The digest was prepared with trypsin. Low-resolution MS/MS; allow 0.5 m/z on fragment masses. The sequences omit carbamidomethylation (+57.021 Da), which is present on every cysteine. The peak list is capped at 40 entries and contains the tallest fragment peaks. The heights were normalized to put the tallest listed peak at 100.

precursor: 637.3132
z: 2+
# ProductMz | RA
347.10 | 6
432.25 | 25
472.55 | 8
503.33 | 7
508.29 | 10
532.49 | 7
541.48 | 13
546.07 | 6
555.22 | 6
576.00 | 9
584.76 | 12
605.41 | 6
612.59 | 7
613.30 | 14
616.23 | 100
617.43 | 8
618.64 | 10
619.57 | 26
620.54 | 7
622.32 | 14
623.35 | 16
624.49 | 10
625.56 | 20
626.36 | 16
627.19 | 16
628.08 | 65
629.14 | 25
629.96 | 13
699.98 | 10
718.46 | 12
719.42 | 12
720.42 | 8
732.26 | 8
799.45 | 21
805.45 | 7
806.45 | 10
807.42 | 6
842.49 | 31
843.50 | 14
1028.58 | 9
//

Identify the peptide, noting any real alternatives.
- NMTKPGAAAPAASS | confident

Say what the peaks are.
b3: 347.10
y5: 432.25
y6: 503.33
b12(2+): 541.48
b5-NH3: 555.22
precursor-H2O(2+): 628.08
y10: 799.45
b9: 842.49
b9 13C: 843.50
y12: 1028.58

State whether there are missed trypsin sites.
Zero missed sites.

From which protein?
glutamate--tRNA ligase (CHLRE_11g467547v5, A8JF35), residues 750 to 763.